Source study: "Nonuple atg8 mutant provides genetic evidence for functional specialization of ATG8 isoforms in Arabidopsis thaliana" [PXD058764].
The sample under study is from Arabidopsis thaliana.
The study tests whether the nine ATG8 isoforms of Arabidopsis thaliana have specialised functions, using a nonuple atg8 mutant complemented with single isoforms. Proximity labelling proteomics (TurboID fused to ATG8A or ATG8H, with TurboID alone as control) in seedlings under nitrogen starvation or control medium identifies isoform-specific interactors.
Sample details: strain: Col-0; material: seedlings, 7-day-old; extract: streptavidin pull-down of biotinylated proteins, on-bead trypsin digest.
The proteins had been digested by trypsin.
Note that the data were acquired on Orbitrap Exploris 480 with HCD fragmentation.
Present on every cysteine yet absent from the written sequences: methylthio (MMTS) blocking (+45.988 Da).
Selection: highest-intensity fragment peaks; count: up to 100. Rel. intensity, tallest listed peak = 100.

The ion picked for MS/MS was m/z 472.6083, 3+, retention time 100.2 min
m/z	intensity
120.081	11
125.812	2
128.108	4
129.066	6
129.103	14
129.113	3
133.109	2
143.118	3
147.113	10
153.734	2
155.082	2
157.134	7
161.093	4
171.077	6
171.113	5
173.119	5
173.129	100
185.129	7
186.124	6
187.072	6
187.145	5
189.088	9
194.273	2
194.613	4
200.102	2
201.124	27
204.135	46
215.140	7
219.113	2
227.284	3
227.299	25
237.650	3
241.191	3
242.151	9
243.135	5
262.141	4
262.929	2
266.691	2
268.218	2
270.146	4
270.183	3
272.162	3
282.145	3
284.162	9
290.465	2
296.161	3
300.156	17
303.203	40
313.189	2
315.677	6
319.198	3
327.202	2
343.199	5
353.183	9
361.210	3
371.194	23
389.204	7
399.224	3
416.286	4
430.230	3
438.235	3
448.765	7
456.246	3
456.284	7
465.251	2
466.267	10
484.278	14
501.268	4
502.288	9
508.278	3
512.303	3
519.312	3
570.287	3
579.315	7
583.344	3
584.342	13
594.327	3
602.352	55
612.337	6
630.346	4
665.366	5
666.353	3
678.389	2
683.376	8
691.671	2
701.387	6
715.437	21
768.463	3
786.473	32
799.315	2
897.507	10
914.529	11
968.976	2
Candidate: SLSTLQALEGIVGK
Match probability: 99%
PTMs: none
Chemical formula: C62H110N16O21
Mass error: -0.1 ppm
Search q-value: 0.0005
Precursor neutral mass: 1414.803 Da
Fragment ions:
y1-H2O 129.103
internal GI-CO 143.118
y1 147.113
internal AL-CO 157.134
internal ST-CO 161.093
internal ST-H2O 171.077
internal GI 171.113
a2 173.129
internal AL 185.129
y2-H2O 186.124
internal EG 187.072
internal TL-CO 187.145
internal ST 189.088
internal QA 200.102
b2 201.124
y2 204.135
internal TL 215.140
internal LQ 242.151
internal LE 243.135
b3-H2O 270.146
internal GIV 270.183
internal LEG-H2O 282.145
internal LEG 300.156
y3 303.203
internal LQA 313.189
internal GIVG 327.202
internal TLQ 343.199
a4 361.210
b4-H2O 371.194
b4 389.204
internal EGIV 399.224
y4 416.286
internal STLQ 430.230
y9-H2O²⁺ 448.765
y5-NH3 456.284
b5-H2O 484.278
b5 502.288
y6-H2O 584.342
y6 602.352
b6-H2O 612.337
b6 630.346
b7-H2O 683.376
b7 701.387
y7 715.437
y8-H2O 768.463
y8 786.473
y9-NH3 897.507
y9 914.529